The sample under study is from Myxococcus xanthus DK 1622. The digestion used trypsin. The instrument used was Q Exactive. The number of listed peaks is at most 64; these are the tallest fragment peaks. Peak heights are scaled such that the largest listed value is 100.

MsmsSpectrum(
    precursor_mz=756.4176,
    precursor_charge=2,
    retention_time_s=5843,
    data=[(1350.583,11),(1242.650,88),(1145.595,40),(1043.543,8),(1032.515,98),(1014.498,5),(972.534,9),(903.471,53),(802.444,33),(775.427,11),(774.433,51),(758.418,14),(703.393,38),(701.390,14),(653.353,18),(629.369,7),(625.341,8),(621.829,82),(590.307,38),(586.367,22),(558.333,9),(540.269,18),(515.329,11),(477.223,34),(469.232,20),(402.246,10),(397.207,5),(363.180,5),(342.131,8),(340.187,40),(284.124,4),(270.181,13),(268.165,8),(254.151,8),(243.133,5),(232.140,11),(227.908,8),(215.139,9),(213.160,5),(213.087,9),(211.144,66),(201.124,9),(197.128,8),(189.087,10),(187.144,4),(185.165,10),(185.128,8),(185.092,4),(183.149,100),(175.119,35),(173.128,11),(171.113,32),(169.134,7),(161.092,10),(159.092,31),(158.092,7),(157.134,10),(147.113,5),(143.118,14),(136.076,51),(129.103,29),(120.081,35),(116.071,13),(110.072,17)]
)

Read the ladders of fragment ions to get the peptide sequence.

The precursor is at m/z 756.4176, its charge is 2+, and its neutral mass is 1510.821 Da.

y series (read from the C-terminus; start 19.018, water plus a proton):
y1 175.119: +156.101 = R
y2 232.140: +57.021 = G
y3 363.180: +131.040 = M
y4 477.223: +114.043 = N
y5 590.307: +113.084 = L/I
y6 703.393: +113.086 = L/I
y7 774.433: +71.040 = A
y8 903.471: +129.038 = E
y9 1032.515: +129.044 = E
y10 1145.595: +113.080 = L/I
y11 1242.650: +97.055 = P
From the final y ion to the full peptide (MH+): 269.18 = tentatively L/I + R, order unknown

Stepping through the b ions from the N-terminus, beginning from a proton (1.007):
b2 171.113: +170.106 = tentatively A + V, or G + L/I, order unknown
b3 270.181: +99.068 = V

Sequence with mass gaps: <170.106>VPLEEALLNMGR. Leu and Ile weigh the same, so both are written L.

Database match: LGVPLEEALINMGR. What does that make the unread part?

170.106 = LG (calculated 170.106)
Total: 1510.818 Da calculated, 1510.821 Da from the precursor.

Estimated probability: 99%
Fragment matches: 183.149 [int PL-28]; 1032.515 [y(9)]; 1242.650 [y(11)]; 621.829 [y(11)^2+]; 211.144 [int PL]; 903.471 [y(8)]; 774.433 [y(7)]; 1145.595 [y(10)]; 340.187 [int PLE]; 590.307 [y(5)]; 703.393 [y(6)]; 175.119 [y(1)]; 477.223 [y(4)]; 171.113 [b(2)]; 469.232 [int PLEE]; 653.353 [int PLEEAL]; 540.269 [int PLEEA]; 143.118 [a(2)]; 270.181 [b(3)]; 232.140 [y(2)]; 157.134 [int AL-28]; 215.139 [int LE-28]; 185.128 [int AL]; 254.151 [int GVP]; 197.128 [int VP]; 169.134 [int VP-28]; 158.092 [y(1)-17]; 243.133 [int LE]; 1014.498 [y(9)-18]; 363.180 [y(3)]
Probably mixed in: STWNFHLGGEYGITDALQVR, 3+, precursor 755.37. Ions: 189.087 [b(2)]; 402.246 [y(3)]; 515.329 [y(4)]; 586.367 [y(5)]; 701.390 [y(6)]; 802.444 [y(7)]